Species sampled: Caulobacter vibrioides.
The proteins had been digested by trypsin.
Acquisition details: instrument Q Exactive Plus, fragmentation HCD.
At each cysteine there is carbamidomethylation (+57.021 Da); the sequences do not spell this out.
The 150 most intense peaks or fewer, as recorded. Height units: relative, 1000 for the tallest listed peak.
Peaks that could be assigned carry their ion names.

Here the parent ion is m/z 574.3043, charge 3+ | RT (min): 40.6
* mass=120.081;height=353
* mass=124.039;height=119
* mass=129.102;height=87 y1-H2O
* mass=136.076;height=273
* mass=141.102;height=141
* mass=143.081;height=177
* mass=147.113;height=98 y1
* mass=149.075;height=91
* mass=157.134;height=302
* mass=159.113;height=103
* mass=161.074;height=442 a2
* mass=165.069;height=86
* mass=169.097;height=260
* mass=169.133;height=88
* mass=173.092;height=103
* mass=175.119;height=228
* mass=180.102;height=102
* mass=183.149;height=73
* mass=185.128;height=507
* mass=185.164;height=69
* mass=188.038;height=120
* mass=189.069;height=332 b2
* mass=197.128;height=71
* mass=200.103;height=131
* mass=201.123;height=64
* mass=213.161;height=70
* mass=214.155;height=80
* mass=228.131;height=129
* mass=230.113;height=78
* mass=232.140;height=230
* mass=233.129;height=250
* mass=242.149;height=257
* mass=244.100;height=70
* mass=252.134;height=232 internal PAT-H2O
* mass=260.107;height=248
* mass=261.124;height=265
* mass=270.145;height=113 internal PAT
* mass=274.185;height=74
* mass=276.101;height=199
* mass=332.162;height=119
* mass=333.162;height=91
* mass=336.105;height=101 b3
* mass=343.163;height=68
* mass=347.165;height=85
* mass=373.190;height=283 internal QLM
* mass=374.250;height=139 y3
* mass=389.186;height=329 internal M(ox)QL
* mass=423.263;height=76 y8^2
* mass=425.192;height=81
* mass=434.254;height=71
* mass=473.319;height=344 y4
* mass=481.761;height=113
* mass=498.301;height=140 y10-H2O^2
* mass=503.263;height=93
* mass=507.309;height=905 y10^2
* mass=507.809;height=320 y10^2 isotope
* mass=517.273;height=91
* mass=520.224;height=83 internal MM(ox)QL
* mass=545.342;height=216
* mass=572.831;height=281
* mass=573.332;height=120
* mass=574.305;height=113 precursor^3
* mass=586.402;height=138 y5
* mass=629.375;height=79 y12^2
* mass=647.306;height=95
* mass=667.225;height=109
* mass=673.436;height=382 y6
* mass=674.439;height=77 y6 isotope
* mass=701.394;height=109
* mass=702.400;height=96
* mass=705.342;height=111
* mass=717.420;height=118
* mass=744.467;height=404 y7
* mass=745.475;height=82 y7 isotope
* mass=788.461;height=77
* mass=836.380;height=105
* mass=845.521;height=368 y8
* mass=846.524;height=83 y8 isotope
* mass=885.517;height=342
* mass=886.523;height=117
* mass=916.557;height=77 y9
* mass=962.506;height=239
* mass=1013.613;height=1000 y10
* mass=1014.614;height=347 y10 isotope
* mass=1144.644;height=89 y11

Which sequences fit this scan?
GMM(ox)QLMPATASLVARK
Confidence in the match: probable, 90%
Close rivals: GM(ox)MQLMPATASLVARK [outside chance, 5%]
The fragments leave the site open.

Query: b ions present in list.
b2 and b3.

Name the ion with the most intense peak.
At m/z 1013.613 the ion is y10, which denotes the last 10 residues (PATASLVARK), charge 1+.

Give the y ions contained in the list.
y1, y3, y4, y5, y6, y7, y8, y9, y10, y11 and y12.

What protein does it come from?
Soluble lytic murein transglycosylase SdpA (sdpA, A0A0H3C7P1), residues 554 to 569.